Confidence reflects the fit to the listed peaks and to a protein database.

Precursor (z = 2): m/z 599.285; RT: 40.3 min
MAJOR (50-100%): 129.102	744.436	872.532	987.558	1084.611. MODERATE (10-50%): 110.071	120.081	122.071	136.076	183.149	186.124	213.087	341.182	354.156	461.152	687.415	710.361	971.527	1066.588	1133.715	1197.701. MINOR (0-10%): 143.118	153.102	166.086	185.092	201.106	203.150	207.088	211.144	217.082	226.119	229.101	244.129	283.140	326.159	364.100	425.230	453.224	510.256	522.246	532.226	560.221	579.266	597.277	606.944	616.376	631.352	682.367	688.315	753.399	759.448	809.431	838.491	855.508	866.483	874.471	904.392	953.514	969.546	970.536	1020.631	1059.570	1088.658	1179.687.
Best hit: unidentified
A peptide near this m/z would explain some peaks: LPDKGAQRLSL, charge 2, m/z 599.35; its peaks: b2 = 211.144, y5 = 616.376, y6 = 687.415, y7 = 744.436, b8 = 866.483, y8 = 872.532, y9 = 987.558, y10 = 1084.611

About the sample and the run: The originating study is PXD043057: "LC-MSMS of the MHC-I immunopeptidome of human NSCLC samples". The sample was sourced from Homo sapiens. Sample conditions: material: lung tumor tissue; clinical group: non-small cell lung carcinoma; extract: MHC class I immunoprecipitation (W6/32), eluted peptides. Data were acquired on peptides that had not been treated with a protease. These spectra were measured on orbitrap.